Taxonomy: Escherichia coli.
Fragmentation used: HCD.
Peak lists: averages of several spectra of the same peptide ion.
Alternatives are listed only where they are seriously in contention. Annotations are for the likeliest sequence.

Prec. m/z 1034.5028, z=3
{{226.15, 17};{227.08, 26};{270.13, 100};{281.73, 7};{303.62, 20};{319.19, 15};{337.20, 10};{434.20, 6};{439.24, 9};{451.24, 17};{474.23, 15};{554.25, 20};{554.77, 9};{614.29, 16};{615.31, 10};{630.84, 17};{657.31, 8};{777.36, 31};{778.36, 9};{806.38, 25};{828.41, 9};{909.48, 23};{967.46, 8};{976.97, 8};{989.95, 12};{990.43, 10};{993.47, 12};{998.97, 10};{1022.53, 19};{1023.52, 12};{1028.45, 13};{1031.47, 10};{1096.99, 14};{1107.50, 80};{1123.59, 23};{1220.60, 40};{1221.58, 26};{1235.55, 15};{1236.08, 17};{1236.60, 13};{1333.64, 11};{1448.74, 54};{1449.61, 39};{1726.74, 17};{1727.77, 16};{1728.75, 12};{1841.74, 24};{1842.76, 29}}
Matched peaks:
mz,ion
337.20,y3
451.24,y4
614.29,y5
777.36,y6
909.48,y7
1022.53,y8
1123.59,y9
630.84,y10++
806.38,b7
1107.50,b10
554.25,b10++
1220.60,b11
1333.64,b12
1448.74,b13
1726.74,b15
1841.74,b16
989.95,b17++
1096.99,b19++
319.19,y3-H2O
434.20,y4-NH3
1031.47,b18-H2O++
1235.55,b21-H2O++
1236.08,b21-NH3++
1028.45,prec-H2O+++
778.36,y6 13C
1023.52,y8 13C
1221.58,b11 13C
1727.77,b15 13C
1728.75,b15 13C2
1842.76,b16 13C
Call: ISGYRNDVSDLIDYDDHTLK(+4.03)YYNEGK(+4.03)
Reliability: 0.99
Calculated mass: 3100.4865 Da | Backbone bonds with an ion: 14 of 25 | Protein: Vitamin B12 transporter BtuB (btuB, P06129) | Location: 453-478 | Protein's organism: Escherichia coli | Residues the ladder does not order: I1-D7, V8-D10, Y14-D15, E24-K26